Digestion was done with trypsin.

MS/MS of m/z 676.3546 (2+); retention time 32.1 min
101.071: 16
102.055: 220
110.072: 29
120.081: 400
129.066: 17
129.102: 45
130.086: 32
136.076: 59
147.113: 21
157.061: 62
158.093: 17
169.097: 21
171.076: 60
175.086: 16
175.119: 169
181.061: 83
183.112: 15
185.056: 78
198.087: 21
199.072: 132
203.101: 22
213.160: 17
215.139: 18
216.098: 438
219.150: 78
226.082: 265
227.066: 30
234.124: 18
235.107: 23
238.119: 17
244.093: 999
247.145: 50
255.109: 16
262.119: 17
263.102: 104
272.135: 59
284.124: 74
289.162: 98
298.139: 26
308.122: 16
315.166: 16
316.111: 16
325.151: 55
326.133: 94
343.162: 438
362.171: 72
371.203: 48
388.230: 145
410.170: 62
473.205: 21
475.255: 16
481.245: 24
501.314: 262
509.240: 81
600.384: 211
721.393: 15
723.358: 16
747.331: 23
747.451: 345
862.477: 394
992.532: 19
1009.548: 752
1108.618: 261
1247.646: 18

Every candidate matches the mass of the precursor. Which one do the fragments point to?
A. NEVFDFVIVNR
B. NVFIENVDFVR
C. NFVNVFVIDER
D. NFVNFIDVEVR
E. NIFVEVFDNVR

Answer: A

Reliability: confident
Fragment annotation: 102.055: Imm-E, 120.081: Imm-F, 158.093: y1-17, 175.119: y1, 213.160: VI internal, 216.098: a2, 219.150: VF-28 internal, 226.082: b2-18, 227.066: b2-17, 235.107: FD-28 internal, 244.093: b2, 247.145: VF internal, 263.102: FD internal, 272.135: y2-17, 289.162: y2, 315.166: a3, 325.151: b3-18, 326.133: b3-17, 343.162: b3, 362.171: VFD internal, 371.203: y3-17, 388.230: y3, 410.170: FDF internal, 473.205: b4-17, 475.255: DFVI internal, 501.314: y4, 509.240: VFDF internal, 600.384: y5, 747.451: y6, 862.477: y7, 1009.548: y8, 1108.618: y9